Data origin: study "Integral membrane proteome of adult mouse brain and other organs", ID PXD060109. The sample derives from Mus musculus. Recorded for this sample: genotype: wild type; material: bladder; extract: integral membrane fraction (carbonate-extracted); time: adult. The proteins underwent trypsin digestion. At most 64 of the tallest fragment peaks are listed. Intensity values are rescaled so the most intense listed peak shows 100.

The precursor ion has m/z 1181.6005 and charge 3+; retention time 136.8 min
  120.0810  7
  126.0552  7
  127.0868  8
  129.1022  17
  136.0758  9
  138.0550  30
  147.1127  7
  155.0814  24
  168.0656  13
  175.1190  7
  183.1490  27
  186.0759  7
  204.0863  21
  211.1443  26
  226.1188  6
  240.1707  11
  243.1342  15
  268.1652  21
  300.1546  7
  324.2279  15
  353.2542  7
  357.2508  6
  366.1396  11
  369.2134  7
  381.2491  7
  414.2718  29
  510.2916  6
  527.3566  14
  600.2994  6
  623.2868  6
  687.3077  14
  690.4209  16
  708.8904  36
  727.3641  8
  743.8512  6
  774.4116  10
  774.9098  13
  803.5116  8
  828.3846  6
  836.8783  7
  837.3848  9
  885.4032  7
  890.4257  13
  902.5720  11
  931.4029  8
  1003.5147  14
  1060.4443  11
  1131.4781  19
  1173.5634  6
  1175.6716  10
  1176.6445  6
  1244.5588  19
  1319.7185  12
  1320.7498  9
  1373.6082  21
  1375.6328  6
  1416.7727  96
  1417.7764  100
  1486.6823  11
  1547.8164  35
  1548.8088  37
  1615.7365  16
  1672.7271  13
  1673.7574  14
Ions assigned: int(GP-CO) at 127.09; y1-H2O at 129.10; immonium Y at 136.08; y1 at 147.11; int(GP) at 155.08; int(PL-CO) at 183.15; int(PL) at 211.14; int(LE) at 243.13; int(GPL) at 268.17; int(LEG) at 300.15; int(PLI) at 324.23; y3 at 357.25; int(GPLI) at 381.25; y4 at 414.27; y5 at 527.36; b5 at 600.30; b12²⁺ at 687.31; y6 at 690.42; y14²⁺ at 708.89; b13²⁺ at 743.85; y15²⁺ at 774.41; y15²⁺ M+1 at 774.91; y7 at 803.51; b15²⁺ at 836.88; b15²⁺ M+1 at 837.38; b16²⁺ at 885.40; y8 at 902.57; b8 at 931.40; b9 at 1060.44; b10 at 1131.48; y11 at 1175.67; b11 at 1244.56; y13 at 1319.72; b12 at 1373.61; y14 at 1416.77; y14 M+1 at 1417.78; b13 at 1486.68; y15 at 1547.82; y15 M+1 at 1548.81; b14 at 1615.74
Assignment: KLDDQSEDEALELEGPLIMPGSGTDVLYIGPLK
Conf.: 0.99
Other contenders: none in contention
Molecular formula: C156H252N36O55S; Calculated mass: 3541.7749 Da; Precursor error: +1.3 ppm; Bonds covered: 21 of 32; From protein: Fermitin family member 2 (Fermt2, A6X940); Species: Mus musculus; Measured neutral mass: 3541.780 Da; Residues the ladder does not order: K1-Q5, S6-D8, G21-S22, G23-D25, P31-L32